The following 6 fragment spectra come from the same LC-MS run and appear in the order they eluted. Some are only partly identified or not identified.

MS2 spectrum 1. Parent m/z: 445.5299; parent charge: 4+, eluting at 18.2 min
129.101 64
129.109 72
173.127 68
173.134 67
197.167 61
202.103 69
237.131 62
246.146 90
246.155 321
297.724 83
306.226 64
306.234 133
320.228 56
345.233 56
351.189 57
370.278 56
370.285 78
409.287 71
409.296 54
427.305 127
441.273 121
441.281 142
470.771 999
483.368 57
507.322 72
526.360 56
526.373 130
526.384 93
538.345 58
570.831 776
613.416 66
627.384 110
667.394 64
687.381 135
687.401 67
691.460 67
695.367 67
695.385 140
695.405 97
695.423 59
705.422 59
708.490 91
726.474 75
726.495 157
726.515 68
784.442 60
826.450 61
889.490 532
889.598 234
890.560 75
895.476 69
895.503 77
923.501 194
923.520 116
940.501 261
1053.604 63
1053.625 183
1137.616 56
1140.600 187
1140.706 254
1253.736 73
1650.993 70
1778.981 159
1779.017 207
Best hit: KIKGVISIPRLQAEAR (prob. 99%)
Elemental formula: C79H143N25O21; Calculated mass: 1778.0890 Da; Precursor mass error: +0.8 ppm; Bonds covered: 9 of 15
Peak annotations: 246.155 (y2); 320.228 (b6^2); 370.278 (b3); 409.296 (b4-H2O); 427.305 (b4); 441.273 (parent-NH3^4); 470.771 (y8^2); 526.373 (b5); 538.345 (b10-NH3^2); 570.831 (y10^2); 687.381 (y6); 695.385 (internal PRLQAE); 705.422 (y13^2); 708.490 (b7-H2O); 726.495 (b7); 826.450 (y7-NH3); 923.501 (y8-NH3); 1053.625 (y9); 1253.736 (y11); 1650.993 (y15)

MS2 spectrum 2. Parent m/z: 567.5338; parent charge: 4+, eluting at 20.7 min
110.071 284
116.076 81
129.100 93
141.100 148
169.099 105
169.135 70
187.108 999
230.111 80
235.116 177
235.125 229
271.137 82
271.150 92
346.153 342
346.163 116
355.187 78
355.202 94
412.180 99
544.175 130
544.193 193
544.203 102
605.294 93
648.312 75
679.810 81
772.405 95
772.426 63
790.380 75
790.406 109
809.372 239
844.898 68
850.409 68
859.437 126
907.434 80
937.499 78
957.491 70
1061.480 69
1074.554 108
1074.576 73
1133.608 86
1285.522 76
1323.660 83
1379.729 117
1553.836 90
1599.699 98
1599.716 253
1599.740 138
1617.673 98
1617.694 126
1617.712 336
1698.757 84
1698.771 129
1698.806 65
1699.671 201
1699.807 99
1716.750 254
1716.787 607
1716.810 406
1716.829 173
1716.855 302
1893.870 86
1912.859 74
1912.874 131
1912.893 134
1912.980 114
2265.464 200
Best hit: HPEGQLKFHPDTDDVPVPAPA (prob. 90%)
Elemental formula: C102H151N27O32; Calculated mass: 2266.1018 Da; Precursor mass error: +1.9 ppm; Bonds covered: 9 of 20
Peak annotations: 110.071 (Imm-H); 169.099 (y2-H2O); 187.108 (y2); 235.116 (b2); 346.153 (b3-H2O); 355.202 (y4); 544.193 (internal PDTDD); 605.294 (b16^3); 772.405 (b7-H2O); 790.406 (b7); 809.372 (b14^2); 907.434 (b16^2); 937.499 (b8); 1074.554 (b9); 1599.716 (b14-H2O); 1617.712 (b14); 1698.771 (b15-H2O); 1716.787 (b15); 1912.893 (b17)

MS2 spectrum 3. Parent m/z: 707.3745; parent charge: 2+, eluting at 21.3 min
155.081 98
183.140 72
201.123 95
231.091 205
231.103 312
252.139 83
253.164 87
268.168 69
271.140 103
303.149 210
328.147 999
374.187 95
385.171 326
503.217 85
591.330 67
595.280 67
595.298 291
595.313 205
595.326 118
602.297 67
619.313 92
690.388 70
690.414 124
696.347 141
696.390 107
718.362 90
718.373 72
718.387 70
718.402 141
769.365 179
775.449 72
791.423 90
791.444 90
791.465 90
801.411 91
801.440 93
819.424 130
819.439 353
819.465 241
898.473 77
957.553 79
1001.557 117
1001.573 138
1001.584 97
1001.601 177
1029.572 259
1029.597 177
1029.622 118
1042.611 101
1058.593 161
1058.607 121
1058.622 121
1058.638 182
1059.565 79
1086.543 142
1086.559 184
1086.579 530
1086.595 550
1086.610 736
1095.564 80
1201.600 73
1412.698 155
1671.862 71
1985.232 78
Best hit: EVYRAVTPLGPPD (prob. 90%)
Elemental formula: C64H100N16O20; Calculated mass: 1412.7300 Da; Precursor mass error: +3.2 ppm; Bonds covered: 5 of 12
Peak annotations: 201.123 (a2); 328.147 (y3); 385.171 (y4); 595.313 (y6); 602.297 (b5-NH3); 619.313 (b5); 690.388 (a6); 696.347 (y7); 718.387 (b6); 791.444 (a7); 801.411 (b7-H2O); 819.439 (b7); 898.473 (b8-H2O); 1001.573 (a9); 1029.572 (b9); 1058.593 (a10); 1086.595 (b10)

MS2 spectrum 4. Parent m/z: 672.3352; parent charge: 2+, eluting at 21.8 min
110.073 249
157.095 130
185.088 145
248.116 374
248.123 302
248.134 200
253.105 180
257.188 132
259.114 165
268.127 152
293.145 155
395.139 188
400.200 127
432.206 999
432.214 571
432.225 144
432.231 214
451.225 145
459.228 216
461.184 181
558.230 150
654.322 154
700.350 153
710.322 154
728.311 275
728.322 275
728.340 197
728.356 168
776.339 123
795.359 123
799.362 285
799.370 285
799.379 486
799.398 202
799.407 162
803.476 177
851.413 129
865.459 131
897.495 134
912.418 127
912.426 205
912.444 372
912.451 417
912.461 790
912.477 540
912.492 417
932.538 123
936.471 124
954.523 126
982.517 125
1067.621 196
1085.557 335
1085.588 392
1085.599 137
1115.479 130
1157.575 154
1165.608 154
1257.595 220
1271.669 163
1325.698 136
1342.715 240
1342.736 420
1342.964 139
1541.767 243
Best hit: HDASFVAAIPSTQ (prob. 90%)
Elemental formula: C59H90N16O20; Calculated mass: 1342.6517 Da; Precursor mass error: +3.1 ppm; Bonds covered: 5 of 12
Peak annotations: 110.073 (Imm-H); 248.123 (y2); 432.206 (y4); 558.230 (b5); 710.322 (b7-H2O); 728.340 (b7); 799.370 (b8); 912.461 (b9)

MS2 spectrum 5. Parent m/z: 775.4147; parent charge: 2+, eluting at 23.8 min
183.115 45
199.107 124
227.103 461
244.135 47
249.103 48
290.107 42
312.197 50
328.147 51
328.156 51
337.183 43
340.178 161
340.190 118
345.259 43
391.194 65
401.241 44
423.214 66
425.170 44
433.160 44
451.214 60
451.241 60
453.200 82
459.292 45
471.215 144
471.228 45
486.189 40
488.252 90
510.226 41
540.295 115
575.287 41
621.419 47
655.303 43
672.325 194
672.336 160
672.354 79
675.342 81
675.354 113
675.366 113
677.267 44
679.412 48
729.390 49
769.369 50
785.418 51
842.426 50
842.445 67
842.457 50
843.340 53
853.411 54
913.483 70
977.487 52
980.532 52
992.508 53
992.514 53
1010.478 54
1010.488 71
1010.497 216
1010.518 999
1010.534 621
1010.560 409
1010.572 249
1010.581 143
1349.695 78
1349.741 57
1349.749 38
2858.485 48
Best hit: VTPEIPAGLPSPRSE (prob. 99%)
Elemental formula: C68H112N18O23; Calculated mass: 1548.8148 Da; Precursor mass error: +0.0 ppm; Bonds covered: 9 of 14
Peak annotations: 183.115 (b2-H2O); 340.190 (internal PEI); 391.194 (y3); 471.215 (y4-NH3); 488.252 (y4); 540.295 (b5); 575.287 (y5); 655.303 (y6-NH3); 672.336 (y6); 675.354 (y13^2); 785.418 (y7); 842.445 (y8); 913.483 (y9); 992.514 (y10-H2O); 1010.534 (y10); 1349.695 (y13)

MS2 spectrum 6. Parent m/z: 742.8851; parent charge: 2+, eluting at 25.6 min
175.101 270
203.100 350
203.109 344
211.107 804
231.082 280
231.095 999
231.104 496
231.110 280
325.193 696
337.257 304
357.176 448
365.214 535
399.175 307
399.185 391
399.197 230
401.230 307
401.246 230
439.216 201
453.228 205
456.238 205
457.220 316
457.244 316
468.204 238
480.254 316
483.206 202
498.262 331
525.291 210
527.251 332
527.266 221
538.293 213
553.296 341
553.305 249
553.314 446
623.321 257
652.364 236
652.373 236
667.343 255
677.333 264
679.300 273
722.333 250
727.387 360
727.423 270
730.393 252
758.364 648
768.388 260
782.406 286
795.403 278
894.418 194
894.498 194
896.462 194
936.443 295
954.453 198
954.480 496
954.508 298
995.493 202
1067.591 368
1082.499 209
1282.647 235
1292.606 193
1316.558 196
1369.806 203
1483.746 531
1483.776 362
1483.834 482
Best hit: TEVSVGANPVQVEVG (prob. 60%)
Peak annotations: 203.100 (a2); 231.095 (b2); 399.185 (b4-H2O); 498.262 (b5-H2O); 727.387 (y7); 758.364 (b8); 954.480 (b10)

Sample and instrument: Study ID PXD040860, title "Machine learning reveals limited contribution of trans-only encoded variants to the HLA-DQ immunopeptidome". The sample was prepared from Homo sapiens. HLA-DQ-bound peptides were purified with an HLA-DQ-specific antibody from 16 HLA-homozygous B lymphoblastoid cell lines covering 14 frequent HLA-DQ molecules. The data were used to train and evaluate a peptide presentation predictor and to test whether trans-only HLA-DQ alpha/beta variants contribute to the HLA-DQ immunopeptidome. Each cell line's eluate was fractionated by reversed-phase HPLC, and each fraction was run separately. Sample details: run type: fraction series; strain: IHW09043; material: HLA-homozygous B lymphoblastoid cells; medium: RPMI with 15% fetal bovine serum and sodium pyruvate; extract: HLA-DQ-bound peptides (SPVL3 antibody affinity eluate); fraction: RP-HPLC fraction 20. Protease treatment was omitted before the peptides were measured. Spectra were acquired on TripleTOF 5600.